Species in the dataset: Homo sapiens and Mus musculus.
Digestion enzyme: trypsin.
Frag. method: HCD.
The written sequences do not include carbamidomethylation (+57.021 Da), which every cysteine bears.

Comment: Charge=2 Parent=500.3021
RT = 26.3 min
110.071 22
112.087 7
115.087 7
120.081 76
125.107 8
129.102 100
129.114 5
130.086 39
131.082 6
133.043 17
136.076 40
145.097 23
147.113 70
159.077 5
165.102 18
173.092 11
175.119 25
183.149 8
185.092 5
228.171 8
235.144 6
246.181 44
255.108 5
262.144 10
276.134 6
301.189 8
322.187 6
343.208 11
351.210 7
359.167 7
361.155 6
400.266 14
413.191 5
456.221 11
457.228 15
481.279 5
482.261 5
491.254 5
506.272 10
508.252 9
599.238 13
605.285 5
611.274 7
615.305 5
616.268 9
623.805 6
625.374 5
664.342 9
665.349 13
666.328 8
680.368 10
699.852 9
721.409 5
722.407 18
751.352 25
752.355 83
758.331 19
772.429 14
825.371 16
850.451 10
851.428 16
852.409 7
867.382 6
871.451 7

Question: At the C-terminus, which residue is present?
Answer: Lysine, i.e. K.

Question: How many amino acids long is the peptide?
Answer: Number of residues: 8.

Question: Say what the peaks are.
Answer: 147.113 y1 +K, 262.144 y2 +D, 772.429 y6, 228.171 b2 +KV, 625.374 b5 +FHI, 129.102 y1-H2O, 130.086 y1-NH3, 110.071 imm H, 120.081 imm F

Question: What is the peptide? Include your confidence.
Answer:
1. KVFHILDK (prob. 98%)

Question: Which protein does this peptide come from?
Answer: Parvalbumin alpha (Pvalb, P32848, Mus musculus), residues 46 to 53.